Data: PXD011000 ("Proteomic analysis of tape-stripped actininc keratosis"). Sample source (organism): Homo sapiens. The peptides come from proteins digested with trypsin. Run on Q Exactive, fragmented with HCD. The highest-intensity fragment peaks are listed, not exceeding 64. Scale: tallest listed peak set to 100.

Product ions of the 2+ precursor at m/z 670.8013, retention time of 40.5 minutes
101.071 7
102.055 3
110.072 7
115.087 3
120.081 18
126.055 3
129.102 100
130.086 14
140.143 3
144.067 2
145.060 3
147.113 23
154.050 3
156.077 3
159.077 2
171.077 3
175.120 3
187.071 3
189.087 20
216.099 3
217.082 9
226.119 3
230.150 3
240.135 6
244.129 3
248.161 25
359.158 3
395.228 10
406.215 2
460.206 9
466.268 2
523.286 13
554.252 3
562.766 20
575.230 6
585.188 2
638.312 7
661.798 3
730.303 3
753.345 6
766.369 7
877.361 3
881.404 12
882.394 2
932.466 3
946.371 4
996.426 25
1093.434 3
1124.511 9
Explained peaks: 147.113 y1 +K, 248.161 y2 +T, 395.228 y3 +F, 466.268 y4 +A, 523.286 y5 +G, 638.312 y6 +D, 766.369 y7 +Q, 881.404 y8 +D, 996.426 y9 +D, 1124.511 y10 +K, 562.766 y10 2+, 217.082 b2 +SE, 460.206 b4 +KD, 575.230 b5 +D, 946.371 b9, 1093.434 b10 +F, 129.102 y1-H2O, 130.086 y1-NH3, 230.150 y2-H2O, 554.252 y10-NH3 2+, 189.087 a2, 661.798 prec-H2O 2+, 244.129 int KD, 359.158 int KDD, 101.071 immonium Q, 102.055 immonium E, 120.081 immonium F
Rank 1: SEKDDQDGAFTK
How sure: confident, 99%
Modifications: none
Error: -0.9 ppm
Cleavages seen: 10 of 11
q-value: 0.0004
From protein: Bleomycin hydrolase (BLMH, Q13867)
Location: 380-391
Neutral mass: 1339.588 Da
Specificity: one end was not made by the enzyme